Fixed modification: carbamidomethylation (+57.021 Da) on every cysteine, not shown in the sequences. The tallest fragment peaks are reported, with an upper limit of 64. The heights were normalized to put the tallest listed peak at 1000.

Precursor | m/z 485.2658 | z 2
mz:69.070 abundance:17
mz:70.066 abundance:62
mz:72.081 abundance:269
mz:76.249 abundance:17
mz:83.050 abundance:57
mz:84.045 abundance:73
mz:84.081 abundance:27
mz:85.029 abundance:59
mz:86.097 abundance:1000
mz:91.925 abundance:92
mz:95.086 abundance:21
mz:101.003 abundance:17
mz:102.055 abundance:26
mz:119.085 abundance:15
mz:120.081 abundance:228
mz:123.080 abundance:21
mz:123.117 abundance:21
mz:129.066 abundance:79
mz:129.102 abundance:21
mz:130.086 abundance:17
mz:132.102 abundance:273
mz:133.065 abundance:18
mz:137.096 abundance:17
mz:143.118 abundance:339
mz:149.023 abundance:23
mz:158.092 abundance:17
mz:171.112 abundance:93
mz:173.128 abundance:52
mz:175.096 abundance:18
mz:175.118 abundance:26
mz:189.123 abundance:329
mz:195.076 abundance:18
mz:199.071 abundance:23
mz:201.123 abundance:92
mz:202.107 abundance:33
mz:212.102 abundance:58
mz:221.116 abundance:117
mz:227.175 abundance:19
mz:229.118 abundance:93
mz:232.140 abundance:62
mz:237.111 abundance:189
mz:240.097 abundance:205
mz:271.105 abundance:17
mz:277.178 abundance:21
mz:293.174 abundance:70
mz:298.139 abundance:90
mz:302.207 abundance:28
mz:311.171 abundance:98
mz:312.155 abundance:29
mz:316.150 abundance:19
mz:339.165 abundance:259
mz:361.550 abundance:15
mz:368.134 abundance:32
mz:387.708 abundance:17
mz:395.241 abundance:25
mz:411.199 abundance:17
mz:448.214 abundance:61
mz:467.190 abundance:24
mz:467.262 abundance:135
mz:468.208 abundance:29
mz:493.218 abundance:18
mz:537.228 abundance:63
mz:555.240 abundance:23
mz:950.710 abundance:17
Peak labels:
132.102 y1
189.123 y2
302.207 y3
240.097 b2
339.165 b3
468.208 b4
555.240 b5
171.112 y2-H2O
537.228 b5-H2O
84.045 a1
212.102 a2
311.171 a3
173.128 internal SI-CO
201.123 internal SI
227.175 internal IL
229.118 internal VE
298.139 internal VES-H2O
316.150 internal VES
72.081 imm. V
86.097 imm. L/I
102.055 imm. E
Best hit: [-17.0265]-QQVESILGL
ID confidence: confident, 99%
Lower-ranked matches: none
Modifications: cyclisation to pyroglutamate on the N-terminus
Elemental formula: C43H72N10O15
Intensity explained: 60%
Taxon: Acetivibrio thermocellus

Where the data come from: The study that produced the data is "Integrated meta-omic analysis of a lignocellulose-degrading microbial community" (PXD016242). The sample: organism: SEM1b microbial consortium (Ruminiclostridium thermocellum, Coprothermobacter proteolyticus, Methanothermobacter thermautotrophicus and others); material: cells from culture; medium: spruce cellulose medium; time: 18 h. The digestion used trypsin. Precursors were fragmented using HCD; instrument: Q Exactive.